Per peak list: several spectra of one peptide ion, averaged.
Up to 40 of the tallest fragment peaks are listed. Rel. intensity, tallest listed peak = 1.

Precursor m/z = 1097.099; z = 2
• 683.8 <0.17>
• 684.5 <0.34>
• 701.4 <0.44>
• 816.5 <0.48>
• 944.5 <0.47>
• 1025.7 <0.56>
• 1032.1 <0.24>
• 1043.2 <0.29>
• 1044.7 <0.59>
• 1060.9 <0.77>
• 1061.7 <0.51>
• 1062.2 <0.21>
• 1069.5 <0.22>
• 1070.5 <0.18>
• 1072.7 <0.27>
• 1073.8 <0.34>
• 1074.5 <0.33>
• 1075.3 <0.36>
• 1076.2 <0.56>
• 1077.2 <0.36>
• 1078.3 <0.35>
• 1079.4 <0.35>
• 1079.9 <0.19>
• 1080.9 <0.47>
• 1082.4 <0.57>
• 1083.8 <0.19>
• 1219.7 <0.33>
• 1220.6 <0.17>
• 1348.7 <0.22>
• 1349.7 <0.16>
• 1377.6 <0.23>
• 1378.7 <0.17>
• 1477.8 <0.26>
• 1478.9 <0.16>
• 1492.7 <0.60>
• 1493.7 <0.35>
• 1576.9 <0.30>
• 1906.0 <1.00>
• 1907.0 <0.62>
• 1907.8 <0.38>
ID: LINYLVEEFKKDQGIDLR
Match probability: 0.99
Share of listed intensity explained: 42% | From protein: Chaperone protein DnaK (dnaK, P0A6Y8) | Protein's organism: Escherichia coli
Marked peaks: [(701.4, "y6+"), (816.5, "y7+"), (944.5, "y8+"), (1072.7, "y9+"), (1219.7, "y10+"), (1220.6, "y10+ 13C"), (1348.7, "y11+"), (1349.7, "y11+ 13C"), (1377.6, "b11+"), (1378.7, "b11+ 13C"), (1477.8, "y12+"), (1478.9, "y12+ 13C"), (1492.7, "b12+"), (1493.7, "b12+ 13C"), (1576.9, "y13+"), (1906.0, "b16+"), (1907.0, "b16+ 13C")]

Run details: The sample was obtained from Escherichia coli. Fragmented using CID. Low-resolution MS/MS; allow 0.5 m/z on fragment masses.